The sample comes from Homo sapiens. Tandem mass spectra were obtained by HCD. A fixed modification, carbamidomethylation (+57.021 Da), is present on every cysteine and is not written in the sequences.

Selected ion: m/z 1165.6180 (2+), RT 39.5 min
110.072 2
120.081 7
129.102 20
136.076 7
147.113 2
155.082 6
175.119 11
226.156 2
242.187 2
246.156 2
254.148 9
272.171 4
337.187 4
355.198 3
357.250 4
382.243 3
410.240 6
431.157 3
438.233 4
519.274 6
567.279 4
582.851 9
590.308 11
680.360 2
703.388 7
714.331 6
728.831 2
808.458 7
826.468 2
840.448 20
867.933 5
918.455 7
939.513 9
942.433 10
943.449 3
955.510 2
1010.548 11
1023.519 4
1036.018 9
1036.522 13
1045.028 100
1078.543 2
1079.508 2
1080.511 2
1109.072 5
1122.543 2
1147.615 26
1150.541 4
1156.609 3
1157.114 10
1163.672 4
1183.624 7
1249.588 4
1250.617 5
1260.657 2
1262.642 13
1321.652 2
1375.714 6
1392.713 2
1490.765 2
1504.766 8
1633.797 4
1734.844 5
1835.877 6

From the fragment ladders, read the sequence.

For precursor m/z 1165.6180 and charge 2+: neutral mass 2329.221 Da.

y series, C-terminal residue first, counted from water plus a proton (19.018):
y1 175.119: +156.101 = R
y2 246.156: +71.037 = A
y4 519.274: +273.118 = a gap that fits C(+57.02) + L/I, or S + W (order open)
y5 590.308: +71.034 = A
y6 703.388: +113.080 = L/I
y7 840.448: +137.060 = H
y8 939.513: +99.065 = V
y9 1010.548: +71.035 = A
y10 1147.615: +137.067 = H
y11 1262.642: +115.027 = D
y12 1375.714: +113.072 = L/I
y13 1504.766: +129.052 = E
y14 1633.797: +129.031 = E
y15 1734.844: +101.047 = T
y16 1835.877: +101.033 = T
Last y -> MH+ (whole peptide): 494.35 = an open gap

b ions in order from the N-terminus, measured from a proton (1.007):
b2 242.187: +241.180 = a gap that fits K + L/I (order open)
b 826.468: +584.281 = an open gap
b 955.510: +129.042 = E
b 1183.624: +228.114 = a gap that fits D + L/I, or E + V (order open)

b 242.187 plus y 1835.877 differs from the neutral mass plus two protons by 253.17 = a gap that fits P + R (order open)

What the steps support is {241.180}{253.17}TTEELDHAVHLA{273.118}AR; they leave the rest open. L stands for leucine or isoleucine, which have the same mass.

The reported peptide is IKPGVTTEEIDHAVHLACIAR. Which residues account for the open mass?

Gap 241.180 -> IK (241.179)
Gap 253.17 -> PGV (253.143)
Gap 273.118 -> C[+57.0215]I (273.115)
Total: 2329.221 Da calculated, 2329.221 Da from the precursor.

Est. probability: 99%
Peak identities: 110.07 H immonium | 155.08 PG internal | 175.12 y1 | 226.16 KP internal | 242.19 b2 | 246.16 y2 | 254.15 PGV internal | 355.20 PGVT internal | 382.24 KPGV internal | 519.27 y4 | 590.31 y5 | 703.39 y6 | 808.46 b8-H2O | 826.47 b8 | 840.45 y7 | 867.93 y15 2+ | 918.46 y16 2+ | 939.51 y8 | 955.51 b9 | 1010.55 y9 | 1036.02 y19-H2O 2+ | 1036.52 y19-NH3 2+ | 1045.03 y19 2+ | 1078.54 b20 2+ | 1109.07 y20 2+ | 1147.62 y10 | 1156.61 precursor-H2O 2+ | 1157.11 precursor-NH3 2+ | 1183.62 b11 | 1262.64 y11 | 1375.71 y12 | 1490.77 b14 | 1504.77 y13 | 1633.80 y14 | 1734.84 y15 | 1835.88 y16